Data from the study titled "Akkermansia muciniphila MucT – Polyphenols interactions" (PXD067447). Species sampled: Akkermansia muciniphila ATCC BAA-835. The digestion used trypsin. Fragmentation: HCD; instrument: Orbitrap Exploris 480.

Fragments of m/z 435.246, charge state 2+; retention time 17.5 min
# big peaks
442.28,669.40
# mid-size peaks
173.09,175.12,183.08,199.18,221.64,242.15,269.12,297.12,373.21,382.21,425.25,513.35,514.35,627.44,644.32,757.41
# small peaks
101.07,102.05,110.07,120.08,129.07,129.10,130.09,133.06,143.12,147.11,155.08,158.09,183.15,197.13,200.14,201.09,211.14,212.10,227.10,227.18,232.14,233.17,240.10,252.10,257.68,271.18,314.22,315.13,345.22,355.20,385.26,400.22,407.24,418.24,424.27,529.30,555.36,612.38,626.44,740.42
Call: EAGGIPLGR
P(correct): 0.99
Molecular formula: C37H64N12O12
Monoisotopic mass: 868.4767 Da
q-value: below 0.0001
Peaks accounted for:
ion	m/z
y1	175.12
y2	232.14
y3	345.22
y4	442.28
y4(2+)	221.64
y5	555.36
y6	612.38
y7	669.40
b2	201.09
b4	315.13
y1-NH3	158.09
y4-H2O	424.27
y4-NH3	425.25
b2-H2O	183.08
b3-H2O	240.10
b4-H2O	297.12
a1	102.05
a2	173.09
int AG-CO	101.07
int AG	129.07
int IP-CO	183.15
int IP	211.14
Further peaks fit a co-eluting peptide: LLDGVPEK (2+, m/z 435.75): y1 147.11, b2 227.18, y3 373.21, y5 529.30, y6 644.32, y7 757.41